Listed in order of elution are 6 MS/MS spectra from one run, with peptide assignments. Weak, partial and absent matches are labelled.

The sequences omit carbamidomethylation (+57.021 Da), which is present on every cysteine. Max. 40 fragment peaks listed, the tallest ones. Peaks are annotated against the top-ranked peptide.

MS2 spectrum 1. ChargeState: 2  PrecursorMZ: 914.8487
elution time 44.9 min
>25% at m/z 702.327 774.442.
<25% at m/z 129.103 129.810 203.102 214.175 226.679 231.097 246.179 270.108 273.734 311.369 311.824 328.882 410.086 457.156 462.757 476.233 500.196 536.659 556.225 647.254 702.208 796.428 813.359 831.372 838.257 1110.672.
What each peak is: none made
Best candidate: unknown

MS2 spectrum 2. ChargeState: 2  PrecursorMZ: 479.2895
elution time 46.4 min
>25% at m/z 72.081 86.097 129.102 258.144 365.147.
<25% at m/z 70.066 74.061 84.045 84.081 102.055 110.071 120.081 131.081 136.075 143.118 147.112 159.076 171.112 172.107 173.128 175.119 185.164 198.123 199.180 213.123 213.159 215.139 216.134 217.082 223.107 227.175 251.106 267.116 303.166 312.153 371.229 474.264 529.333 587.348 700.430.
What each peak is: none made
Best candidate: none found

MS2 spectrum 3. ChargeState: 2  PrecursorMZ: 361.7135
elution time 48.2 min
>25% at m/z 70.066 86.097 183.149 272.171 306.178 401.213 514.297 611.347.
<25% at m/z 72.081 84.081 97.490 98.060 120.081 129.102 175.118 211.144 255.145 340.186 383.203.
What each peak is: none made
Best candidate: no reliable match

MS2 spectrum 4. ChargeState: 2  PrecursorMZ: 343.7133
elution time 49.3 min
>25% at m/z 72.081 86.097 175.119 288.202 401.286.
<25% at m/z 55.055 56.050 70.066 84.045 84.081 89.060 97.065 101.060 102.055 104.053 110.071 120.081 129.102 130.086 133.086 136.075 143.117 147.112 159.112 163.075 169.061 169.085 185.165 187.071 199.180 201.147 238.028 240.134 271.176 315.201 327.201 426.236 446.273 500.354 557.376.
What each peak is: none made
Best candidate: no confident match

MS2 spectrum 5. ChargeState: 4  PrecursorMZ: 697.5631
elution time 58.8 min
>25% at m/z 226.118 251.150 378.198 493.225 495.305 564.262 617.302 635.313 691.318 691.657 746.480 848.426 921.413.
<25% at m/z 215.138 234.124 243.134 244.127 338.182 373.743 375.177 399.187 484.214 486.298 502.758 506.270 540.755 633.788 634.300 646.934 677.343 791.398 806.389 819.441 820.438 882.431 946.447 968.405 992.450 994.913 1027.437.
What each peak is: none made
Best candidate: not identified

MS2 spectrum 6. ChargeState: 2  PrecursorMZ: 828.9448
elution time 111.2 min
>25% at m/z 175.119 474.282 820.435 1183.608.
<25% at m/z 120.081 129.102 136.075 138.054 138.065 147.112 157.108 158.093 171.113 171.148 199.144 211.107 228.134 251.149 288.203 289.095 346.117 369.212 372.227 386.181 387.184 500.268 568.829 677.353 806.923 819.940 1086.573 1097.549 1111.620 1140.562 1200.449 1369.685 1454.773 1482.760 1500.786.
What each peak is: none made
Best candidate: no peptide assigned

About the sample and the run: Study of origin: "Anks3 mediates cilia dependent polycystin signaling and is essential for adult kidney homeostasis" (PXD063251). The sample was sourced from Mus musculus. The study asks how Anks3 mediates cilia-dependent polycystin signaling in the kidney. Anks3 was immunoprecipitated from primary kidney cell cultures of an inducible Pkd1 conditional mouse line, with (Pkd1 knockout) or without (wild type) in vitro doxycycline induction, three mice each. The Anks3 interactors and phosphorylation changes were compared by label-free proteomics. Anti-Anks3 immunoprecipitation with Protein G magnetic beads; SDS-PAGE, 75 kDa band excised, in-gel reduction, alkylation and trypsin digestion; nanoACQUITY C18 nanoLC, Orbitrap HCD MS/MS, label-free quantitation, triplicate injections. Sample details: strain: Pkd1 flox/flox; Pax8rtTA; TetOCre; material: primary kidney cell culture; extract: anti-Anks3 immunoprecipitate, 75 kDa gel band. Enzyme used for proteolysis: trypsin. Instrument used: Q Exactive Plus.